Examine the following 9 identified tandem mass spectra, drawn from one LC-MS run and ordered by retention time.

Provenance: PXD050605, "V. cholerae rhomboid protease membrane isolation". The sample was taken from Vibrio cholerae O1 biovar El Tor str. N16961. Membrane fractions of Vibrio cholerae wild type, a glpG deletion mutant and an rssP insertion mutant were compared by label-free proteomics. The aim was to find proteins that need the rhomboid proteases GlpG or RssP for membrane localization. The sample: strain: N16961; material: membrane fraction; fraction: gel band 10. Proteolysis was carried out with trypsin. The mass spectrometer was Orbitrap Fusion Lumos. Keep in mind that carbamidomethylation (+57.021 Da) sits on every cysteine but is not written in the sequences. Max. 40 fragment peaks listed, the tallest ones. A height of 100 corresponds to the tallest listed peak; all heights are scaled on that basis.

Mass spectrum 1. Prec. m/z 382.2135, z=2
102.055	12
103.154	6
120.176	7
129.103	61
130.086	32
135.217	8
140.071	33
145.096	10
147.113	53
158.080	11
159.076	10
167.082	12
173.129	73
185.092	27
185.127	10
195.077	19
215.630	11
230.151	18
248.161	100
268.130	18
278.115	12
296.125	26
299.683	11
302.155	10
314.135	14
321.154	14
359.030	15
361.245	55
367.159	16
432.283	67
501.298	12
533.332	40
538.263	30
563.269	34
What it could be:
  ETTALTK | 0.99
Intensity explained: 52%
Labelled peaks:
a1+: 102.055
y1-H2O+: 129.103
y1-NH3+: 130.086
y1+: 147.113
AL internal: 185.127
y2-H2O+: 230.151
y2+: 248.161
b3-H2O+: 314.135
y3+: 361.245
y4+: 432.283
y5+: 533.332

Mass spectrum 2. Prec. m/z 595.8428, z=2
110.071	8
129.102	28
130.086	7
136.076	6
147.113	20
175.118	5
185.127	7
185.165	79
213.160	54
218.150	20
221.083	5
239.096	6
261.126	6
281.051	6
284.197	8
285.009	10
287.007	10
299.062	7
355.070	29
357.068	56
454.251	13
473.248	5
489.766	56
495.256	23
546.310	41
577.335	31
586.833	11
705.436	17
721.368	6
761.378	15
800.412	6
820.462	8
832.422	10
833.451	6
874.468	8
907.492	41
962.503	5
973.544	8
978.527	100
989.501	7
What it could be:
  VLASDKPYVAK | 0.99
Intensity explained: 71% | Protein's organism: Vibrio cholerae
Labelled peaks:
y1-H2O+: 129.102
y1-NH3+: 130.086
Y immonium: 136.076
y1+: 147.113
LA internal: 185.127
a2+: 185.165
b2+: 213.160
y2+: 218.150
PY internal: 261.126
b3+: 284.197
y8++: 454.251
y9++: 489.766
y10++: 546.310
y5+: 577.335
precursor-H2O++: 586.833
y6+: 705.436
y7+: 820.462
b8+: 874.468
y8+: 907.492
b9+: 973.544
y9+: 978.527

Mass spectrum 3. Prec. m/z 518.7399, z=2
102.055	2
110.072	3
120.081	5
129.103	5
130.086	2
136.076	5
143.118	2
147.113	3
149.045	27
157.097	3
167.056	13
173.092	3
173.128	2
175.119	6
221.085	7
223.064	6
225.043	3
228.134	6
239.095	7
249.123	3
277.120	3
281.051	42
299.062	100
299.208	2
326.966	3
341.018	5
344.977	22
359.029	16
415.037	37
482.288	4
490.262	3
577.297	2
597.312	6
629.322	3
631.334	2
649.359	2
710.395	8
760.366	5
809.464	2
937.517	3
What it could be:
  FEMSHMVR | 0.90
Intensity explained: 8% | Protein's organism: Vibrio cholerae
Labelled peaks:
E immonium: 102.055
H immonium: 110.072
F immonium: 120.081
y1+: 175.119
a2+: 249.123
b2+: 277.120
y5+: 629.322
y6+: 760.366
Another precursor seems to contribute: VGAVIDLGHR (2+, m/z 518.80): b2+ 157.097, b3+ 228.134, y5+ 597.312, y6+ 710.395, y7+ 809.464, y9+ 937.517

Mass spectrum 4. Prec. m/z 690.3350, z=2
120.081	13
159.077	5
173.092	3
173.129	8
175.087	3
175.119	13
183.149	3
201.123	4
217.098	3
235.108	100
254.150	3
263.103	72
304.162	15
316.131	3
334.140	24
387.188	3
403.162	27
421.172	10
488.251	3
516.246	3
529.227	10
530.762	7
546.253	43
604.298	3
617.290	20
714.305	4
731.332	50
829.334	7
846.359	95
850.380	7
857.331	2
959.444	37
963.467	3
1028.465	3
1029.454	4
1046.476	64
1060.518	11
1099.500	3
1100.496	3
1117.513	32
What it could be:
  TAFPLSNSYSHR | 0.90
Intensity explained: 8%
Labelled peaks:
F immonium: 120.081
b2+: 173.092
y1+: 175.119
y9++: 530.762
y10++: 604.298
y7+: 850.380
y8+: 963.467
y9+: 1060.518

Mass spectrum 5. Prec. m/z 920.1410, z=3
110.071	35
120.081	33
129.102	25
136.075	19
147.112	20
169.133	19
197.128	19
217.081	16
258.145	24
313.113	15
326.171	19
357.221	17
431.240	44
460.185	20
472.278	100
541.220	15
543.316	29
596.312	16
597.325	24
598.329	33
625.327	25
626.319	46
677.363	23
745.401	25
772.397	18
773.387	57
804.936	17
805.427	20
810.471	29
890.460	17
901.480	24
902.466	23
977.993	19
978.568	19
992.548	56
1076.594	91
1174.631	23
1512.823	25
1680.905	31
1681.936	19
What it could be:
  FGGSEEPAPVVEQRPAEPAPVAAPVEK | 0.90
Intensity explained: 42% | Protein's organism: Vibrio cholerae
Labelled peaks:
F immonium: 120.081
y1-H2O+: 129.102
y1+: 147.112
y2-H2O+: 258.145
PVE internal: 326.171
b5-H2O+: 460.185
y4+: 472.278
y5+: 543.316
y6-NH3+: 597.325
y8+: 810.471
y10+: 978.568
y19++: 992.548
y21++: 1076.594

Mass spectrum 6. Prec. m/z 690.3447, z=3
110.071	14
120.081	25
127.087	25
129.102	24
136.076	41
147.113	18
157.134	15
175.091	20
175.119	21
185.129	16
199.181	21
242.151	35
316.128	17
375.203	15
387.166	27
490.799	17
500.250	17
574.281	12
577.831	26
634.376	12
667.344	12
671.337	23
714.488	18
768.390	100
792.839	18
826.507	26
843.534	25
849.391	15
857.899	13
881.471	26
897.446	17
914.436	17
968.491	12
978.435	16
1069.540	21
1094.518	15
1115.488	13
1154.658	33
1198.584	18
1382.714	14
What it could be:
  IQLLQQETHEYYSNFR | 0.90
Intensity explained: 26% | Protein's organism: Vibrio cholerae
Labelled peaks:
H immonium: 110.071
F immonium: 120.081
Y immonium: 136.076
y1+: 175.119
b2+: 242.151
y12-NH3++: 792.839
y6+: 849.391
y13++: 857.899
y14++: 914.436
y7+: 978.435
y8+: 1115.488
Another precursor seems to contribute: LLSSHELLVLTR (2+, m/z 690.91): b6+ 667.344, y6+ 714.488, y7+ 843.534, y10+ 1154.658

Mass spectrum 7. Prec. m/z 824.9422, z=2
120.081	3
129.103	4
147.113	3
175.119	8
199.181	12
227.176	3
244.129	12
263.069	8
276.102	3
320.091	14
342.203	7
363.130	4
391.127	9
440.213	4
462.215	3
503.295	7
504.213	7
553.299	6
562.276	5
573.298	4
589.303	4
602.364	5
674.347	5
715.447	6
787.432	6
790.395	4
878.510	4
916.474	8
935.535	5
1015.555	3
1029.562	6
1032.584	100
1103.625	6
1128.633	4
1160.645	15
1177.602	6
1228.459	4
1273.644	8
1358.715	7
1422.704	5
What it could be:
  LIDM[Oxidation]GAPGYLVASAVR | 0.99
Intensity explained: 69% | Protein's organism: Vibrio cholerae
Labelled peaks:
y1+: 175.119
a2+: 199.181
b2+: 227.176
DM[Oxidation] internal: 263.069
M[Oxidation]GA internal: 276.102
DM[Oxidation]G internal: 320.091
b3+: 342.203
DM[Oxidation]GA internal: 391.127
y5+: 503.295
b6-CH4SO+: 553.299
y6+: 602.364
y7+: 715.447
y8+: 878.510
y9+: 935.535
y10-NH3+: 1015.555
y10+: 1032.584
y11+: 1103.625
y12+: 1160.645
y14-CH4SO+: 1358.715
y14+: 1422.704
Another precursor seems to contribute: HSIM[Oxidation]ENQMDGSVVLEITAETPR (3+, m/z 825.06): y5+ 573.298, y6+ 674.347, y7+ 787.432, y8+ 916.474, y9+ 1029.562, y10+ 1128.633

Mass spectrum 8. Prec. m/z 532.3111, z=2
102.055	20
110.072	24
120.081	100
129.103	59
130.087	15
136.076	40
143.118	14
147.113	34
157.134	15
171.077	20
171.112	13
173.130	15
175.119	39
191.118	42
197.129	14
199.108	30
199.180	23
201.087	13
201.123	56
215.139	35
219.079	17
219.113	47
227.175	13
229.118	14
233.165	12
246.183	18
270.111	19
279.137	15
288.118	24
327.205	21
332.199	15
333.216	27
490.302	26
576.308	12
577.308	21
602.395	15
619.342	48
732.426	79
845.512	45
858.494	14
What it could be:
  AFILELTTR | 0.99
Intensity explained: 41% | Protein's organism: Vibrio cholerae
Labelled peaks:
E immonium: 102.055
F immonium: 120.081
y1+: 175.119
a2+: 191.118
b2+: 219.113
b3+: 332.199
y4+: 490.302
y5+: 619.342
y6+: 732.426
y7+: 845.512

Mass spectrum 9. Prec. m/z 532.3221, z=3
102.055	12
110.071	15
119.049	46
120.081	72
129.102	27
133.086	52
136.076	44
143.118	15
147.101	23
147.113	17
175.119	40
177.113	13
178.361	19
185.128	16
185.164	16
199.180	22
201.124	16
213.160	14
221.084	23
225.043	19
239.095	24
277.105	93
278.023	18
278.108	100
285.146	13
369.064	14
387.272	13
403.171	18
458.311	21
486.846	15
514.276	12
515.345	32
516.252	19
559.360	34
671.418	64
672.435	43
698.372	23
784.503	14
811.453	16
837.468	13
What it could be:
  VPLTESAILGVINLR | 0.90
Intensity explained: 15% | Protein's organism: Vibrio cholerae
Labelled peaks:
E immonium: 102.055
y1+: 175.119
y6+: 671.418
b7+: 698.372
y7+: 784.503
b8+: 811.453